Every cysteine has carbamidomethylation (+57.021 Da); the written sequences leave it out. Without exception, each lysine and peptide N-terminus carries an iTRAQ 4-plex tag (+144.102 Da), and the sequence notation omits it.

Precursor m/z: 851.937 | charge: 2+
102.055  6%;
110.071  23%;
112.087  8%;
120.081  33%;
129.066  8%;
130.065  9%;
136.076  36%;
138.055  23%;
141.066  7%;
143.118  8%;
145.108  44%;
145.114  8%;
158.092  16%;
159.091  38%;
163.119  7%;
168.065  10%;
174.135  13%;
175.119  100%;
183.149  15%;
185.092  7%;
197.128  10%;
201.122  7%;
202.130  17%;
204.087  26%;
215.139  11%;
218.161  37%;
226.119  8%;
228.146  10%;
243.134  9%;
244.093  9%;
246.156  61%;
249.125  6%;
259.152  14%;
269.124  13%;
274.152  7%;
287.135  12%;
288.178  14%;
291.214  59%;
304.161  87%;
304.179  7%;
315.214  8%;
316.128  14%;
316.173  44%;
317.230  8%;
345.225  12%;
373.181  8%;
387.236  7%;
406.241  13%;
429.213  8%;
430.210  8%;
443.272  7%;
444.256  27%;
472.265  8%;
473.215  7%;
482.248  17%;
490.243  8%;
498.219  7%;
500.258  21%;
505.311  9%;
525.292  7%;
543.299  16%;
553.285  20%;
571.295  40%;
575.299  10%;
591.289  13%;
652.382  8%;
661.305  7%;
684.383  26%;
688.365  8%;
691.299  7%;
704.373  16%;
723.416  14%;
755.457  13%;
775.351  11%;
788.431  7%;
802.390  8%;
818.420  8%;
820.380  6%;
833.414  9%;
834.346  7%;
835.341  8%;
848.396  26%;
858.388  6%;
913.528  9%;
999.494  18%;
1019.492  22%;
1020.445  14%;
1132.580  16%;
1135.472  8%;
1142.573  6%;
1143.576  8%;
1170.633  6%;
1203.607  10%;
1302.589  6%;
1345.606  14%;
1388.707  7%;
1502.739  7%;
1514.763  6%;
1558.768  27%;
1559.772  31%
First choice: GGGPSALWEITWER (confidence 99%)
Modifications: only the fixed ones; Calculated mass: 1701.8597 Da; Intensity explained: 43%; Cleavages seen: 12 of 13; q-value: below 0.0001; Source protein: Golgi-specific brefeldin A-resistance guanine nucleotide exchange factor 1 (Gbf1, Q6DFZ1); Residues: 1693-1706; Observed mass: 1701.859 Da; Residues the ladder does not order: P4-S5
Fragment assignments: imm. E (102.055), imm. R-NH3 (112.087), whole tag (145.108), y1-NH3 (158.092), imm. W (159.091), a1 (174.135), y1 (175.119), b1 (202.130), b2 (259.152), y2-NH3 (287.135), a3 (288.178), y2 (304.161), b3 (316.173), int(LWE) (429.213), a5 (472.265), y3-NH3 (473.215), b5-H2O (482.248), y3 (490.243), b5 (500.258), a6 (543.299), b6-H2O (553.285), b6 (571.295), y4 (591.289), b7 (684.383), y5 (704.373), y6 (833.414), b9 (999.494), y7 (1019.492), y8 (1132.580), y9 (1203.607)

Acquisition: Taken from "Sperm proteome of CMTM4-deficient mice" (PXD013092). The biological material was derived from Mus musculus. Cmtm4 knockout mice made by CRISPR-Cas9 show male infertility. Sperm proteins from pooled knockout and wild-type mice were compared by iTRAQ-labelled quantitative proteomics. Recorded for this sample: material: sperm; itraq mix: Cmtm4 knockout and wild type. Peptides were produced with trypsin as the protease. These spectra were measured on Q Exactive.